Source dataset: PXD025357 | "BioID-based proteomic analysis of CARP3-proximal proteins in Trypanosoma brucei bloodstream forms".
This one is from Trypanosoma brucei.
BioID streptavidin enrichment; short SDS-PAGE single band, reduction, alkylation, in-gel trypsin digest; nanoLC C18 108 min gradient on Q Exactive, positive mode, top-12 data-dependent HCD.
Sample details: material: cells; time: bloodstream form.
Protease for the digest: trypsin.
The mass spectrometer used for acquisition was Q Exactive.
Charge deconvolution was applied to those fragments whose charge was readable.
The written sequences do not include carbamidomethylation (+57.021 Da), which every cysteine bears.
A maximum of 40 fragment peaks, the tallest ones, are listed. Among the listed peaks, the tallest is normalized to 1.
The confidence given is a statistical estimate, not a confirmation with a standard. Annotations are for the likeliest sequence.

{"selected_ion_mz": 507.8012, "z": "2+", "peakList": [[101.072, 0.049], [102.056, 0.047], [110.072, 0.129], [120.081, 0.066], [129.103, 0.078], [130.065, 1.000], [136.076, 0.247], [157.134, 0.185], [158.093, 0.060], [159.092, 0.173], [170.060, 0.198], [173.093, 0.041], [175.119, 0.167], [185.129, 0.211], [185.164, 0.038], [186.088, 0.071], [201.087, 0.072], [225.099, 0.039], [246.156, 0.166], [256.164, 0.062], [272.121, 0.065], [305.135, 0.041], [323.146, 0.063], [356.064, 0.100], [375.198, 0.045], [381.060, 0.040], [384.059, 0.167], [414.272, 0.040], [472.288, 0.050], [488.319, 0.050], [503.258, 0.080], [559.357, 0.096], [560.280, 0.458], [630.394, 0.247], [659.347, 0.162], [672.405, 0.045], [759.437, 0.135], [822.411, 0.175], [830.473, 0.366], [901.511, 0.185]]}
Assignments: 175.119 -> y(1)+; 488.319 -> y(4)+; 559.357 -> y(5)+; 630.394 -> y(6)+; 759.437 -> y(7)+; 830.473 -> y(8)+; 901.511 -> y(9)+; 185.129 -> b(2)+; 256.164 -> b(3)+; 158.093 -> y(1)-NH3+; 157.134 -> a(2)+; 102.056 -> imm. E
Suggested sequence: IAAEAATIVR (secure, 99%)
Elemental formula: C44H79N13O14
Mass error: +0.9 ppm
Share of listed intensity explained: 32%
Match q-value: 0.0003
Precursor neutral mass: 1013.588 Da
Residues the ladder does not order: T7-V9